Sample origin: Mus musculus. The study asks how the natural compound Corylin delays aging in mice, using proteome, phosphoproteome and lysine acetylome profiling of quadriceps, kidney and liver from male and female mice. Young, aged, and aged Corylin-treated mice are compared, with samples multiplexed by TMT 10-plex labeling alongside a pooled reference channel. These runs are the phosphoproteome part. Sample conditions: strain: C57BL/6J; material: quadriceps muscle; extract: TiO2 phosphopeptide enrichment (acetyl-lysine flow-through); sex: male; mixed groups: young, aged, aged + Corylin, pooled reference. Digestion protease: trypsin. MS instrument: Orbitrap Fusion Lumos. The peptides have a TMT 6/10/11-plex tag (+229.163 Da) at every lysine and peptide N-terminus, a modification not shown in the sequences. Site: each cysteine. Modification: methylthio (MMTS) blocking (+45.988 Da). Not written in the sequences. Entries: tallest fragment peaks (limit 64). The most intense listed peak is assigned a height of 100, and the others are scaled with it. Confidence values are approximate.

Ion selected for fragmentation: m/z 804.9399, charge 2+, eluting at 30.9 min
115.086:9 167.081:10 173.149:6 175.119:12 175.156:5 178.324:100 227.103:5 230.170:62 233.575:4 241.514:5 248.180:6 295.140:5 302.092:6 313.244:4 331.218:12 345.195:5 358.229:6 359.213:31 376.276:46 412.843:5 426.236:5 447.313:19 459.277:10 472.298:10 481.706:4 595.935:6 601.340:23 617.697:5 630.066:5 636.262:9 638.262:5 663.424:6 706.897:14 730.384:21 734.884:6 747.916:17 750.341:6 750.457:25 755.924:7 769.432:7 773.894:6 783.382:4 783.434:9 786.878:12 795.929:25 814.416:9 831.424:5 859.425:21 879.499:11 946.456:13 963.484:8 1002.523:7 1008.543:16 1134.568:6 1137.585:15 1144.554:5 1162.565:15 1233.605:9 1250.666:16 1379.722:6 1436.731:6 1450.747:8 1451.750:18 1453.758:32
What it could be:
* ELEEEKAM(ox)R (confidence 0.98)
Elemental formula: C62[13C]8H119N15[15N]2O23S; Monoisotopic mass: 1607.8595 Da; Mass error: +3.6 ppm; Explained intensity: 36%; Backbone bonds with an ion: 6 of 8; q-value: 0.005; Protein match: CD2-associated protein (Cd2ap, Q9JLQ0); Precursor neutral mass: 1607.865 Da; Residues whose order the peaks leave open: K6-M8
Annotated peaks:
175.119: y1
230.170: tag ion
331.218: a1
359.213: b1
472.298: b2
601.340: b3
730.384: b4
750.457: y4
795.929: p-H2O++
859.425: b5
879.499: y5
1008.543: y6
1137.585: y7
1250.666: y8